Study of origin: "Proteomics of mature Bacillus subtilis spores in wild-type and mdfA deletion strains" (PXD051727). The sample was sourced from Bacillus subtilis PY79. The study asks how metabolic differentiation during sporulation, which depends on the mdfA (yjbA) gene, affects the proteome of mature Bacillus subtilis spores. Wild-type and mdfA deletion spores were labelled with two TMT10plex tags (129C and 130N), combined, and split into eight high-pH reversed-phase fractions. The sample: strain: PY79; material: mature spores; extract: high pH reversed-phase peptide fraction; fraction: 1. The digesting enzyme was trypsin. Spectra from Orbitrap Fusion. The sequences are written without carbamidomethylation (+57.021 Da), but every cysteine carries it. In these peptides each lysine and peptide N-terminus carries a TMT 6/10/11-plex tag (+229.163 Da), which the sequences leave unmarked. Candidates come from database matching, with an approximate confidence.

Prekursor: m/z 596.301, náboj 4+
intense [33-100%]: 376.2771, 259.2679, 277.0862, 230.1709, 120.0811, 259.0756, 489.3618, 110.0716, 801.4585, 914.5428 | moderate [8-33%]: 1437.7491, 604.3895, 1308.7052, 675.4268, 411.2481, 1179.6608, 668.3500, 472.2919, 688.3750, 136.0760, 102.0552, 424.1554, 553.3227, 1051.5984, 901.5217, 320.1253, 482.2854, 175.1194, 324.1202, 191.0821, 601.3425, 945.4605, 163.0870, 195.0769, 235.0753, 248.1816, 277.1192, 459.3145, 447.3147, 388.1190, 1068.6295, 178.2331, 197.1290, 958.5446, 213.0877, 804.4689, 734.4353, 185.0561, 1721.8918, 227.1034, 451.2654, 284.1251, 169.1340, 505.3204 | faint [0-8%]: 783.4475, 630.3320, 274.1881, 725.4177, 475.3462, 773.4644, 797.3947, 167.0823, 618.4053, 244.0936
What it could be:
* ELESLIHQEEFEN(+0.98)AAHVR as its M+1 isotope: 0.80
Measured neutral mass: 2381.175 Da (M+1 peak)
Peak assignments:
E immonium: 102.0552
H immonium: 110.0716
F immonium: 120.0811
y1: 175.1194
intact tag: 230.1709
y2: 274.1881
y3: 411.2481
SLIH internal: 451.2654
y4: 482.2854
y5: 553.3227
b3: 601.3425
y6: 668.3500
b4: 688.3750
a5: 773.4644
b5-H2O: 783.4475
y7: 797.3947
b5: 801.4585
b6: 914.5428
b7: 1051.5984
b8: 1179.6608
b9: 1308.7052
b10: 1437.7491